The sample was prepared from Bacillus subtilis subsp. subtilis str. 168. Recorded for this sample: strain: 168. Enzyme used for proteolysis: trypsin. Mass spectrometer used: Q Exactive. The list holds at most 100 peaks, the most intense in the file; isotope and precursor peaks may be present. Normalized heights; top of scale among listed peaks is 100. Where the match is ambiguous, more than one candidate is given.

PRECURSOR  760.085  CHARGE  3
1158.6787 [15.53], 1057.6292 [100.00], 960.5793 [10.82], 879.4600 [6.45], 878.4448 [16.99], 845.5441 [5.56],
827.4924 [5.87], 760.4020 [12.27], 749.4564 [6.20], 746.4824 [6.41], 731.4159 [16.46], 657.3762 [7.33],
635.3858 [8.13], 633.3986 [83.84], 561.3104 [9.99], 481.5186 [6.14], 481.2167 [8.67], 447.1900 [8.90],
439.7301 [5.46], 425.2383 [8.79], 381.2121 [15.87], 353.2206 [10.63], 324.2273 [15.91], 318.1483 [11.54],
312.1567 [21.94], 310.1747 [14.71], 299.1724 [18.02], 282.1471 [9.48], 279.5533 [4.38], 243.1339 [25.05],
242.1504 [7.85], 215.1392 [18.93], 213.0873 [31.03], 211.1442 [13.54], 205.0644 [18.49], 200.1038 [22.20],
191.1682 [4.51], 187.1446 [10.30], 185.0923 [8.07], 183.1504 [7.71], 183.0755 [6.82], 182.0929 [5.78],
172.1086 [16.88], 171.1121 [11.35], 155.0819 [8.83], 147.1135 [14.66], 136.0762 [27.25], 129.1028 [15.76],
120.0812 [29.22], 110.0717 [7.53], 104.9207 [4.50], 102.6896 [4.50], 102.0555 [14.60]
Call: QAVVYLGM[+15.9949]IETPDVLPLLYK
Estimated confidence: secure
Mods: oxidation on M8
Matched intensity: 80%
Bonds covered: 13 of 19
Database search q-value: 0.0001
Measured neutral mass: 2277.233 Da
What each peak is: {"102.06": "imm. E", "129.10": "y1-H2O", "136.08": "imm. Y", "147.11": "y1", "171.11": "internal AV", "172.11": "a2", "182.09": "b2-H2O", "183.08": "b2-NH3", "183.15": "internal LP-CO", "185.09": "internal PD-CO", "200.10": "b2", "205.06": "internal GM[+15.9949]", "211.14": "internal LP", "213.09": "internal PD", "215.14": "internal IE-CO", "243.13": "internal IE", "282.15": "b3-NH3", "299.17": "b3", "310.17": "y2", "312.16": "internal PDV", "318.15": "internal LGM[+15.9949]", "324.23": "internal LPL", "381.21": "b4-NH3", "425.24": "internal PDVL", "447.19": "internal GM[+15.9949]IE", "561.31": "b5", "633.40": "y5", "731.42": "b7", "746.48": "y6", "845.54": "y7", "878.44": "b8", "960.58": "y8", "1057.63": "y9", "1158.68": "y10"}